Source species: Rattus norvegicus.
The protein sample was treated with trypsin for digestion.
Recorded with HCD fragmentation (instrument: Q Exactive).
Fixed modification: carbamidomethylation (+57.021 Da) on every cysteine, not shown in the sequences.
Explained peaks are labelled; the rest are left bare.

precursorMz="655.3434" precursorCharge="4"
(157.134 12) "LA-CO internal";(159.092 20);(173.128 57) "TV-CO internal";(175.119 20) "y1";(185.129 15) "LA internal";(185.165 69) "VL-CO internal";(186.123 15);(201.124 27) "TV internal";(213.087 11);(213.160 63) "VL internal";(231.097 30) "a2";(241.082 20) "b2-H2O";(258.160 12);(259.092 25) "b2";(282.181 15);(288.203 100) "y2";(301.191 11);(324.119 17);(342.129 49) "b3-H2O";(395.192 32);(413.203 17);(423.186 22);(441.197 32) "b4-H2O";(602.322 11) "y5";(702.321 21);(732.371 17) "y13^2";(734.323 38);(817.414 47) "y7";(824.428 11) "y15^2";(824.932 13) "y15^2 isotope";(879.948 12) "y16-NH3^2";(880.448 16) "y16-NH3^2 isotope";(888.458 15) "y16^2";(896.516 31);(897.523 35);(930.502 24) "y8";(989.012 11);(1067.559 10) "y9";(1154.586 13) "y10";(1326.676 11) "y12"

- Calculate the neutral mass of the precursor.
  2617.344 Da, the result of (m/z minus 1.00728) times 4.

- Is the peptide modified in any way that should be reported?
  None to report.

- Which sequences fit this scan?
  * EETVLATVQALHTASHLSQQADLR, confident, 99%